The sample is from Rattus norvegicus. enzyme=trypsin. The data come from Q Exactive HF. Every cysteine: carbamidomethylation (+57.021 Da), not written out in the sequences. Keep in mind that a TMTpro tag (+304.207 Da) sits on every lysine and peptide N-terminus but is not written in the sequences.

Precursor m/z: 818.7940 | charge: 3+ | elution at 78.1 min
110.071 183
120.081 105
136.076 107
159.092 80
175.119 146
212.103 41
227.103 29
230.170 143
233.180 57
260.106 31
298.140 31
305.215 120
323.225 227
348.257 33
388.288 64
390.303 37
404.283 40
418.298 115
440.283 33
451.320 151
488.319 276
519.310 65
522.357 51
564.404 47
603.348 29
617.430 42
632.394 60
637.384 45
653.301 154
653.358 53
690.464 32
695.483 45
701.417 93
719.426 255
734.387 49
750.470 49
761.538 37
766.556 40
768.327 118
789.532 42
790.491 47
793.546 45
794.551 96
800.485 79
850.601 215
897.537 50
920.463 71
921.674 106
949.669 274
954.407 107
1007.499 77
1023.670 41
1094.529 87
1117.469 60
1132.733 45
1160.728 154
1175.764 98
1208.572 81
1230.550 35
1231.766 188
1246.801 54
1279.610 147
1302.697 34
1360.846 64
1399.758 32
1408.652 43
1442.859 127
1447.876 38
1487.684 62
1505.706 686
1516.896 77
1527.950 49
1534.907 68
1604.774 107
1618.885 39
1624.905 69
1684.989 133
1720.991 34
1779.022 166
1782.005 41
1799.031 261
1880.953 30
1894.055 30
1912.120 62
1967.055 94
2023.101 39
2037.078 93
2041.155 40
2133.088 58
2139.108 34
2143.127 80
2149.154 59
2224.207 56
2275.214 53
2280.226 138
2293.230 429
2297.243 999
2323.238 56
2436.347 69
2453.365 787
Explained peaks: 175.119: y1 +R; 488.319: y4 +TVI; 603.348: y5 +D; 734.387: y6 +M; 920.463: y7 +W; 1007.499: y8 +S; 1094.529: y9 +S; 1208.572: y10 +N; 1279.610: y11 +A; 1408.652: y12 +E; 1505.706: y13 +P; 1604.774: y14 +V; 2037.078: y15 +K; 418.298: b1 +L; 850.601: b2 +K; 949.669: b3 +V; 1175.764: b5 +PE; 1246.801: b6 +A; 1360.846: b7 +N; 1447.876: b8 +S; 1534.907: b9 +S; 1720.991: b10 +W; 1967.055: b12 +MD; 1487.684: y13-H2O; 1516.896: b9-H2O; 2149.154: b14-H2O; 390.303: a1; 921.674: a3; 298.140: int. PEA; 159.092: imm W; 305.215: whole tag
Peptide: LKVPEANSSWMDTVIR (0.99)
PTMs: only the fixed ones
Molecular formula: C97[13C]14H182N24[15N]4O31S
Monoisotopic mass: 2453.3598 Da
Matched intensity: 32%
Backbone bonds with an ion: 13 of 15
Source protein: Dihydrolipoyllysine-residue acetyltransferase component of pyruvate dehydrogenase complex, mitochondrial (Dlat, P08461)
Neutral mass: 2453.360 Da
Residues whose order the peaks leave open: T13-I15